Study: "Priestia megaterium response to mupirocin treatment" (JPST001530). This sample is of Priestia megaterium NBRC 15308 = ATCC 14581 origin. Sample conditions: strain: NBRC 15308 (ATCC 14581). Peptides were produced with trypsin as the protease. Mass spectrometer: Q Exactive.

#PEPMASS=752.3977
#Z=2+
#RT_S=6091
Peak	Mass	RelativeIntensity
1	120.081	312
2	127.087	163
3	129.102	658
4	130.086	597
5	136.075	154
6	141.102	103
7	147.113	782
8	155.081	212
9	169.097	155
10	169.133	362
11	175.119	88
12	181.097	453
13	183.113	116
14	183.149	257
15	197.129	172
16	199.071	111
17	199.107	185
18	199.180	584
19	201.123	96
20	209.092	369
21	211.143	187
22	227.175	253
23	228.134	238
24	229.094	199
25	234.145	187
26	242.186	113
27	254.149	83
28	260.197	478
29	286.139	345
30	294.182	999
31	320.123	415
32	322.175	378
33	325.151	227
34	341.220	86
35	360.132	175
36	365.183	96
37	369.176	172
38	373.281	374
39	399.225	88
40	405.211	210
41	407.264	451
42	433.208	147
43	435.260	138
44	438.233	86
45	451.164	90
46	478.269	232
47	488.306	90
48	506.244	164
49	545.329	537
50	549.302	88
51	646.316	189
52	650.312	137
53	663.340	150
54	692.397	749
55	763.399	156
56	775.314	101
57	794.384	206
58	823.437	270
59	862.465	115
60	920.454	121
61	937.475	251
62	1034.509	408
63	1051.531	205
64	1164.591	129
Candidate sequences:
* EPLLNNMFGDILK | 0.99
Precursor error: +0.4 ppm; Explained intensity: 62%; Protein's organism: Priestia megaterium; Precursor neutral mass: 1502.781 Da
Identified fragments: 147.11 -> y1, 260.20 -> y2, 373.28 -> y3, 488.31 -> y4, 545.33 -> y5, 692.40 -> y6, 823.44 -> y7, 937.48 -> y8, 1051.53 -> y9, 129.10 -> y1-H2O, 130.09 -> y1-NH3, 242.19 -> y2-H2O, 920.45 -> y8-NH3, 209.09 -> b2-H2O, 322.18 -> b3-H2O, 435.26 -> b4-H2O, 549.30 -> b5-H2O, 663.34 -> b6-H2O, 794.38 -> b7-H2O, 199.11 -> a2, 183.15 -> internal PL-CO, 199.18 -> internal LL-CO, 211.14 -> internal PL, 227.18 -> internal LL, 228.13 -> internal LN, 229.09 -> internal NN, 286.14 -> internal GDI, 320.12 -> internal FGD, 341.22 -> internal LLN, 360.13 -> internal NNM, 399.23 -> internal GDIL, 433.21 -> internal FGDI, 451.16 -> internal MFGD, 120.08 -> immonium F
Another precursor seems to contribute: DTGPVGDVIGDLMSK (2+, m/z 752.37): 234.15 -> y2, 365.18 -> y3, 478.27 -> y4, 650.31 -> y6, 763.40 -> y7, 862.47 -> y8